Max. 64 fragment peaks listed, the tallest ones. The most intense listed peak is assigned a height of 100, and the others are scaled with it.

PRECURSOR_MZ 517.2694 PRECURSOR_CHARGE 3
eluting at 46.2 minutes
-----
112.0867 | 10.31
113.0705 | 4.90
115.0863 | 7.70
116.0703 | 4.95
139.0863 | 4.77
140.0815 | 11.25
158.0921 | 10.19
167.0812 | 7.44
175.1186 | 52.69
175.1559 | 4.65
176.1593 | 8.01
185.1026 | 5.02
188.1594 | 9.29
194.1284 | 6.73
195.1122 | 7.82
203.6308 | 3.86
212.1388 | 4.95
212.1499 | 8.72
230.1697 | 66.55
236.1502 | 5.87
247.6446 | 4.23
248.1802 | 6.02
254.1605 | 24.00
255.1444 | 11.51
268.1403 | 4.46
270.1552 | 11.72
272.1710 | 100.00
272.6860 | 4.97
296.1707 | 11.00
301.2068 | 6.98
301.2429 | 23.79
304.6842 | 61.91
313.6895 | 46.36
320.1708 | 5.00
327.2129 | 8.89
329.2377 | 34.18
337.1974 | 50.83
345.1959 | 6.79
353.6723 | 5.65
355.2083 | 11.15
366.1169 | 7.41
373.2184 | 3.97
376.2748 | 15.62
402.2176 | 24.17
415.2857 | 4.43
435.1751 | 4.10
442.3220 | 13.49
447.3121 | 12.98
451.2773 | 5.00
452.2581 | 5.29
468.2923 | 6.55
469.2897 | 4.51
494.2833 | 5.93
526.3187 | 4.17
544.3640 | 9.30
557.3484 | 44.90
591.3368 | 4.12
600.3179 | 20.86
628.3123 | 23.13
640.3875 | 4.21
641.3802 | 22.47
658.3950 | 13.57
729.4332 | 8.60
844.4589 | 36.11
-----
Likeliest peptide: [TMT6plex]-VLDTADPRT[Phospho]PR - very strong
Monoisotopic mass: 1548.7864 Da | Matched intensity: 54% | Bond coverage: 8 of 10 | Source protein: Centromere protein T (CENPT, Q96BT3) | Location: 19-29 | Taxon: Homo sapiens | Precursor neutral mass: 1548.786 Da | Stretches of unproven order: P7-T9
Assigned peaks: 112.09 -> immonium R-NH3 | 158.09 -> y1-NH3 | 175.12 -> y1 | 230.17 -> intact tag | 254.16 -> y2-H2O | 255.14 -> y2-NH3 | 272.17 -> y2 | 301.24 -> a1 | 304.68 -> y5-H3PO4++ | 329.24 -> b1 | 353.67 -> y5++ | 355.21 -> y3-H3PO4 | 435.18 -> y3-H2O | 442.32 -> b2 | 557.35 -> b3 | 640.39 -> b4-H2O | 658.40 -> b4 | 729.43 -> b5 | 844.46 -> b6

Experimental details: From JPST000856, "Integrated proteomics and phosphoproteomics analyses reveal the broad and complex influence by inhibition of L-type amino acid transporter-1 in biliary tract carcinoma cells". Sample source (organism): Homo sapiens. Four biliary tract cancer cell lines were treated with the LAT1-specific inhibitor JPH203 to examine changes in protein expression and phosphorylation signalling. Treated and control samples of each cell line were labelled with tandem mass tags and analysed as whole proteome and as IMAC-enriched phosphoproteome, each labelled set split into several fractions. Digestion enzyme: trypsin. MS/MS acquired on Q Exactive.